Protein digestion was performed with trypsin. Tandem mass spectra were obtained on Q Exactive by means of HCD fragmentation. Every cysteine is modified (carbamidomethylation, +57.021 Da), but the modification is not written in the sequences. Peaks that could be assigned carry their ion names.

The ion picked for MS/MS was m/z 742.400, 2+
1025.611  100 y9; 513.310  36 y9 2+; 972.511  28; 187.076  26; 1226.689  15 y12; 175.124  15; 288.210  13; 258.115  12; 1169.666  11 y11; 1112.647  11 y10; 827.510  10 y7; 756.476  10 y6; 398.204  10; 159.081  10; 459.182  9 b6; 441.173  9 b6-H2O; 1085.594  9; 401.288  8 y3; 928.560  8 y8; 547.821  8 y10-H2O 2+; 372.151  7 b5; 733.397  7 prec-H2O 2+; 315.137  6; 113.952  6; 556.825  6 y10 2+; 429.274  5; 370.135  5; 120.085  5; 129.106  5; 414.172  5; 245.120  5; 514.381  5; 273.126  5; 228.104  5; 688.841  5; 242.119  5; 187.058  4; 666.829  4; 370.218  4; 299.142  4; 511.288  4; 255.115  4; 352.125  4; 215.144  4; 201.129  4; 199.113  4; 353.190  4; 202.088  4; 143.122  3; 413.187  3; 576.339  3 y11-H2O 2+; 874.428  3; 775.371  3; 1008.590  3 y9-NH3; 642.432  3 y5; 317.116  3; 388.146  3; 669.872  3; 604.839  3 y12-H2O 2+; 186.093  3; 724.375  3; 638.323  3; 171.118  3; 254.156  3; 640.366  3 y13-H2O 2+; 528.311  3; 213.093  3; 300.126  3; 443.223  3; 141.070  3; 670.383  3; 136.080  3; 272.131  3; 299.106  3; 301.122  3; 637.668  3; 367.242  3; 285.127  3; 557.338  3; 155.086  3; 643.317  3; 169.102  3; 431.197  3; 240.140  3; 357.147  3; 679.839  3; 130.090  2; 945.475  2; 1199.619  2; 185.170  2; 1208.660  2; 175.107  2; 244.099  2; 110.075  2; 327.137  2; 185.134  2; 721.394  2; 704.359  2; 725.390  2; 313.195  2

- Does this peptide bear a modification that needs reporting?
  No modifications to list.

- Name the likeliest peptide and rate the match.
  DAAGGSPTANQLILR (confidence 99%)

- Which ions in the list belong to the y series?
  y3, y5, y6, y7, y8, y9, y10, y11 and y12.